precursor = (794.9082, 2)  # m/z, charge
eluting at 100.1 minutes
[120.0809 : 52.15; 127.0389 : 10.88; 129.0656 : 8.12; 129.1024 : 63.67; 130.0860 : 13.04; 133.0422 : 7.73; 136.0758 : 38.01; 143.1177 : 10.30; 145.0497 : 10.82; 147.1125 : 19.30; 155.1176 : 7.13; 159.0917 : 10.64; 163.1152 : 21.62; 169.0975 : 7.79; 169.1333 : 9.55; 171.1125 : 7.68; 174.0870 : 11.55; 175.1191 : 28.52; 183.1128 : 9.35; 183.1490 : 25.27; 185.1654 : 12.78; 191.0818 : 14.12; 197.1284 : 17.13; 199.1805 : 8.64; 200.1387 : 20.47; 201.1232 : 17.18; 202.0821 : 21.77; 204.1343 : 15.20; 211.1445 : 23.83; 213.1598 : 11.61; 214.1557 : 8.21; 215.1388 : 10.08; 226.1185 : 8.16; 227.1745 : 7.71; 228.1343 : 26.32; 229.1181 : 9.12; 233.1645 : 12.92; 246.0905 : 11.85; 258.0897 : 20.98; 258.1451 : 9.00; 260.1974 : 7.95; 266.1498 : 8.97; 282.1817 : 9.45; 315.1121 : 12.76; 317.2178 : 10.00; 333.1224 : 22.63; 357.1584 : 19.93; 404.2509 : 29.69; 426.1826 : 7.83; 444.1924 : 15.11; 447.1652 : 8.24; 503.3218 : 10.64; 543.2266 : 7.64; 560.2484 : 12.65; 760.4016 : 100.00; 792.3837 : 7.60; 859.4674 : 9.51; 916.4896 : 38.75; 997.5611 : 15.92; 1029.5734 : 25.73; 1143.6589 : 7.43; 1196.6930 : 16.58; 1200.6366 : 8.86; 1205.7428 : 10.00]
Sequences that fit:
#1 NSMNLLGVPC(+57.02)VSLGK | 0.90
Modifications: carbamidomethylation on C10
Molecular formula: C67H117N19O21S2
Precursor error: -5.9 ppm
Intensity explained: 45%
Cleavages seen: 12 of 14
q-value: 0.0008
Neutral mass: 1587.802 Da
Annotated peaks:
[120.0809 : 52.15 [unknown]; 127.0389 : 10.88 [unknown]; 129.0656 : 8.12 [unknown]; 129.1024 : 63.67 [y1-H2O]; 130.0860 : 13.04 [y1-NH3]; 133.0422 : 7.73 [Imm-C(cam)]; 136.0758 : 38.01 [unknown]; 143.1177 : 10.30 [unknown]; 145.0497 : 10.82 [unknown]; 147.1125 : 19.30 [y1]; 155.1176 : 7.13 [unknown]; 159.0917 : 10.64 [unknown]; 163.1152 : 21.62 [unknown]; 169.0975 : 7.79 [unknown]; 169.1333 : 9.55 [unknown]; 171.1125 : 7.68 [unknown]; 174.0870 : 11.55 [a2]; 175.1191 : 28.52 [unknown]; 183.1128 : 9.35 [unknown]; 183.1490 : 25.27 [unknown]; 185.1654 : 12.78 [unknown]; 191.0818 : 14.12 [unknown]; 197.1284 : 17.13 [unknown]; 199.1805 : 8.64 [unknown]; 200.1387 : 20.47 [unknown]; 201.1232 : 17.18 [unknown]; 202.0821 : 21.77 [b2]; 204.1343 : 15.20 [y2]; 211.1445 : 23.83 [unknown]; 213.1598 : 11.61 [unknown]; 214.1557 : 8.21 [unknown]; 215.1388 : 10.08 [unknown]; 226.1185 : 8.16 [unknown]; 227.1745 : 7.71 [unknown]; 228.1343 : 26.32 [unknown]; 229.1181 : 9.12 [unknown]; 233.1645 : 12.92 [unknown]; 246.0905 : 11.85 [unknown]; 258.0897 : 20.98 [unknown]; 258.1451 : 9.00 [int(SLG)]; 260.1974 : 7.95 [unknown]; 266.1498 : 8.97 [unknown]; 282.1817 : 9.45 [unknown]; 315.1121 : 12.76 [b3-H2O]; 317.2178 : 10.00 [y3]; 333.1224 : 22.63 [b3]; 357.1584 : 19.93 [int(VPC(+57.02))]; 404.2509 : 29.69 [y4]; 426.1826 : 7.83 [unknown]; 444.1924 : 15.11 [int(PC(+57.02)VS)]; 447.1652 : 8.24 [b4]; 503.3218 : 10.64 [y5]; 543.2266 : 7.64 [b5-NH3]; 560.2484 : 12.65 [b5]; 760.4016 : 100.00 [y7]; 792.3837 : 7.60 [unknown]; 859.4674 : 9.51 [y8]; 916.4896 : 38.75 [y9]; 997.5611 : 15.92 [unknown]; 1029.5734 : 25.73 [y10]; 1143.6589 : 7.43 [unknown]; 1196.6930 : 16.58 [unknown]; 1200.6366 : 8.86 [unknown]; 1205.7428 : 10.00 [unknown]]

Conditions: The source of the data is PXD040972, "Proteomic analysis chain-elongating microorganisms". Recorded for this sample: organism: Clostridium kluyveri-dominated enrichment culture; material: cell pellet; medium: mineral medium. Proteins were proteolysed with trypsin. Fragmentation by HCD; spectra measured on Q Exactive.